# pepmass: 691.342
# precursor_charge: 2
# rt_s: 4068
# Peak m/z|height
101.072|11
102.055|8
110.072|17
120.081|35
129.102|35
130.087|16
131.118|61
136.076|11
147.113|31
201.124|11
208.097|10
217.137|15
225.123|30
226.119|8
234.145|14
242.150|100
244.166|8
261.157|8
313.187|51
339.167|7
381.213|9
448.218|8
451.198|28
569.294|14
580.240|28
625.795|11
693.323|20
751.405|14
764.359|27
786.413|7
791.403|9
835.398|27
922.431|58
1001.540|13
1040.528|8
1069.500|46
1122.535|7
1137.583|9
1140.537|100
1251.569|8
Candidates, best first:
* LQAFSAAIESCNK: almost certain
Molecular formula: C59H96N16O20S; Calculated monoisotopic mass: 1380.6708 Da; Bond coverage: 10 of 12; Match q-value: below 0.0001; Protein match: Peptidyl-prolyl cis-trans isomerase FKBP4 (Fkbp4, P30416); Protein's organism: Mus musculus; Measured neutral mass: 1380.669 Da; Order not fixed by the main ion series: L1-Q2, S10-C11
Fragment assignments:
147.113  y1
261.157  y2
451.198  y4
580.240  y5
693.323  y6
764.359  y7
835.398  y8
922.431  y9
1069.500  y10
1140.537  y11
242.150  b2
313.187  b3
129.102  y1-18
130.087  y1-17
1122.535  y11-18
1251.569  y12-17
625.795  y12-18^2
225.123  b2-17
101.072  imm. Q
102.055  imm. E
120.081  imm. F

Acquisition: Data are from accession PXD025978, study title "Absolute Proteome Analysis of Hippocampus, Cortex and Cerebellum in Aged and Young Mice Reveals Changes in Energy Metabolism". The sample comes from Mus musculus. Label-free total protein approach proteomics comparing young (1 month) and aged (22 month) mouse brains. Hippocampus, frontal cortex and cerebellum from five animals per age group were analysed to assess age-related changes in energy metabolism and neurotransmission proteins. Sample details: strain: C57BL/10J; extract: SDS lysate, MED FASP LysC and trypsin digest. The protease here was trypsin. The instrument in this experiment was Q Exactive HF; ions were fragmented by HCD.